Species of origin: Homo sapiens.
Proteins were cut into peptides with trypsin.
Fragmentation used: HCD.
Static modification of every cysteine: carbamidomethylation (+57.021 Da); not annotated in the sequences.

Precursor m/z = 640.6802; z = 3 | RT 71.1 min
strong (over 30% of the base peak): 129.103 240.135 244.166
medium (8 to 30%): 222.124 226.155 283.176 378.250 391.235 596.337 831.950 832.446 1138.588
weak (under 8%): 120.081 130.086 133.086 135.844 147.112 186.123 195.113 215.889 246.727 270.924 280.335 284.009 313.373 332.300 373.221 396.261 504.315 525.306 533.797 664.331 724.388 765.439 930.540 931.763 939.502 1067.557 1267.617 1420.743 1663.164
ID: EKPGKLEAQSSNFLFPK
Certainty: 0.99
Not ruled out: n/a
Modifications: none; Calculated monoisotopic mass: 1919.0153 Da; Error: +1.8 ppm; Bonds covered: 10 of 16; From protein: Pro-interleukin-16 (IL16, Q14005); Taxon: Homo sapiens; Observed mass: 1919.019 Da
Explained peaks:
147.112 y1
244.166 y2
391.235 y3
504.315 y4
765.439 y6
939.502 y8
1067.557 y9
1138.588 y10
1267.617 y11
831.950 y15++
129.103 y1-H2O
130.086 y1-NH3
226.155 y2-H2O
240.135 b2-H2O
283.176 KPG internal
396.261 PGKL internal
525.306 PGKLE internal
120.081 F immonium
832.446 y15++ 13C